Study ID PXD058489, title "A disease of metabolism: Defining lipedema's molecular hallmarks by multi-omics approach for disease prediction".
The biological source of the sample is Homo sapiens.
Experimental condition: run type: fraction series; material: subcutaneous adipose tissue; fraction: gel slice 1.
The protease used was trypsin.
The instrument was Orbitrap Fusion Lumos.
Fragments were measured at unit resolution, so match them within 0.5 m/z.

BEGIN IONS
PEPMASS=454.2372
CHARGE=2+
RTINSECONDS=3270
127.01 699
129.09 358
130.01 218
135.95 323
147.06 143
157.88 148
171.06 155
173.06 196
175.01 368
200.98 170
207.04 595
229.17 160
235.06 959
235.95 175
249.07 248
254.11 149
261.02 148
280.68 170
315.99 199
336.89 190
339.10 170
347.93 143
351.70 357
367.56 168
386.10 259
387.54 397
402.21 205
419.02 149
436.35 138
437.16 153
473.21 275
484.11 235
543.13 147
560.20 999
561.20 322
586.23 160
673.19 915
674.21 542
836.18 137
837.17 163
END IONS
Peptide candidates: {"M[Oxidation]SSSPVKR": 0.55, "M[Oxidation]SISALGGR": 0.05, "something unlisted": 0.40}
Precursor neutral mass: 906.460 Da
Peak annotations, assuming the first:
175.01,y1
402.21,y3
586.23,y5
673.19,y6
235.06,b2
207.04,a2